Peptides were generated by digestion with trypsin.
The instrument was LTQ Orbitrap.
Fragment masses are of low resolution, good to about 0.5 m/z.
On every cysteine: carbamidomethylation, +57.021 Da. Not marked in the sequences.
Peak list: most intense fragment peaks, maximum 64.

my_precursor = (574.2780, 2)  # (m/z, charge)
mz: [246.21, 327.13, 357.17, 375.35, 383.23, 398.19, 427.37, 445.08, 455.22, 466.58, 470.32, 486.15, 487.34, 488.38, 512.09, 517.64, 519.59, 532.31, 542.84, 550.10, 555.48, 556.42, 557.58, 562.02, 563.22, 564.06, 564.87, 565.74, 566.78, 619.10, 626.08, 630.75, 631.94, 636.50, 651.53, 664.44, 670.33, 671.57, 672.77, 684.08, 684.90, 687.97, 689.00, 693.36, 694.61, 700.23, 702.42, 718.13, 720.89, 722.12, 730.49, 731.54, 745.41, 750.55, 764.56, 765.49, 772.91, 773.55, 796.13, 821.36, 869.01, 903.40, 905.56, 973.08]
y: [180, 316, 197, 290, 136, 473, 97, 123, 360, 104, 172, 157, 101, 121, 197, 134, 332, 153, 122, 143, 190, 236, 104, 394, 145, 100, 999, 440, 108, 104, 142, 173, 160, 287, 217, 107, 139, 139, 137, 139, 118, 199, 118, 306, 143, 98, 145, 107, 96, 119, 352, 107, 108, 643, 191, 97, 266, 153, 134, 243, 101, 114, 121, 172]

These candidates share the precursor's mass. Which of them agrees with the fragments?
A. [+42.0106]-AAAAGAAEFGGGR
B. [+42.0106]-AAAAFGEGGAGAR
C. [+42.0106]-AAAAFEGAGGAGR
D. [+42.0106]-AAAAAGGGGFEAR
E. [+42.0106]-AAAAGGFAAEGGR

Final answer: D, [+42.0106]-AAAAAGGGGFEAR.

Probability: 99%
Identified fragments: 246.21 = y2; 327.13 = b4; 357.17 = y3-H2O; 375.35 = y3; 398.19 = b5; 455.22 = b6; 512.09 = b7; 564.87 = precursor-H2O++; 636.50 = y6; 693.36 = y7; 750.55 = y8; 773.55 = b10; 821.36 = y9